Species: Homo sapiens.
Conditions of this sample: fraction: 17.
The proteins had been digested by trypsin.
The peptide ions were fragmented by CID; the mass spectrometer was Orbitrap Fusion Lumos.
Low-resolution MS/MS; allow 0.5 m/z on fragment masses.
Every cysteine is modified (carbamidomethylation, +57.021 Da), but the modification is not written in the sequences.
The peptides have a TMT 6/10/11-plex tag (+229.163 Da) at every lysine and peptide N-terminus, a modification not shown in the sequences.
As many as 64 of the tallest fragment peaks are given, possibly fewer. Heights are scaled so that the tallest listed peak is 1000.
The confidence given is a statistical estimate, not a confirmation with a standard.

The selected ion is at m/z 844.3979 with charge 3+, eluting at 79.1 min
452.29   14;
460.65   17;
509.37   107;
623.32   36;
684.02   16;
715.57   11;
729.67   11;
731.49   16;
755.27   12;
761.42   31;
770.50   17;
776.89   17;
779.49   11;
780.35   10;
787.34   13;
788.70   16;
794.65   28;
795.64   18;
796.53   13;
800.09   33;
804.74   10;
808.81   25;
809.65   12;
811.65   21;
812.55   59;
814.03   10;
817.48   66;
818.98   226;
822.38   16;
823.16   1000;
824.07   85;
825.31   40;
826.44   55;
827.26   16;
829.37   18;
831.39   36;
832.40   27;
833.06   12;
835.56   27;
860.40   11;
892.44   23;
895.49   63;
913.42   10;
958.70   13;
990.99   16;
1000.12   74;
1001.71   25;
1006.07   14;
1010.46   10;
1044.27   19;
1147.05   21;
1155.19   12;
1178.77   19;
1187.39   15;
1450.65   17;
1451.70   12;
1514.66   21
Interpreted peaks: b8²⁺ at 509.37, b10²⁺ at 623.32, b12²⁺ at 761.42, a6 at 817.48, b13²⁺ at 818.98, y7 at 895.49, b16²⁺ at 1000.12, y12 at 1514.66
Sequence: SGFARPGDVEFEDFSQPM(ox)NR (strong)
Modified residues: oxidation on M18 | Theoretical neutral mass: 2530.1750 Da | Bond coverage: 5 of 19 | Protein's organism: Homo sapiens | Observed mass: 2530.172 Da | Order not fixed by the main ion series: S1-D8, V9-E10, F11-E12, F14-Q16, P17-R20